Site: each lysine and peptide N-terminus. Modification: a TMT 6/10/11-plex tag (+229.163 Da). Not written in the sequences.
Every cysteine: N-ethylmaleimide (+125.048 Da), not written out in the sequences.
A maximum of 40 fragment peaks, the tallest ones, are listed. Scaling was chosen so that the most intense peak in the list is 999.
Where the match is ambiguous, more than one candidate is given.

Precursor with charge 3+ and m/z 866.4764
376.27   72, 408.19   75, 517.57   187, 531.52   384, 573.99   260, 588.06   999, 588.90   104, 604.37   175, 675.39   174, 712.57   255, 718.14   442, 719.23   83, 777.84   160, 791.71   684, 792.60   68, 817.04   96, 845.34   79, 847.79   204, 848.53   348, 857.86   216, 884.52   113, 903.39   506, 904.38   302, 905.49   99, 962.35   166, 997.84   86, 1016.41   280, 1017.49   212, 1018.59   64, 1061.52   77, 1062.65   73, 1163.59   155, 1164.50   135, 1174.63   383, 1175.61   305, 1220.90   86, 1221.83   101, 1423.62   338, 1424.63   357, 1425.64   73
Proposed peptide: EKPTFIPYFICACK - 99%
Formula: C115[13C]12H192N21[15N]3O29S2
Monoisotopic mass: 2596.4042 Da
Backbone bonds with an ion: 8 of 13
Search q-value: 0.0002
Neutral mass: 2596.407 Da
Residues whose order the peaks leave open: E1-F5, P7-Y8
Fragment assignments: {"376.27": "y1", "531.52": "b5^2", "588.06": "b6^2", "604.37": "y2", "675.39": "y3", "712.57": "y8^2", "718.14": "b8^2", "791.71": "b9^2", "847.79": "b10^2", "903.39": "y4", "904.38": "y4 13C", "962.35": "b11^2", "997.84": "b12^2", "1016.41": "y5", "1017.49": "y5 13C", "1061.52": "b5", "1163.59": "y6", "1164.50": "y6 13C", "1174.63": "b6", "1175.61": "b6 13C", "1423.62": "y8", "1424.63": "y8 13C"}

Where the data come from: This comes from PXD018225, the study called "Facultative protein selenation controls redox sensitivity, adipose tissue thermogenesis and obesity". The specimen is from Mus musculus. Cleaved with trypsin. Fragmentation was carried out by CID, with LTQ Orbitrap Velos as the instrument. Fragment m/z values are accurate only to about 0.5.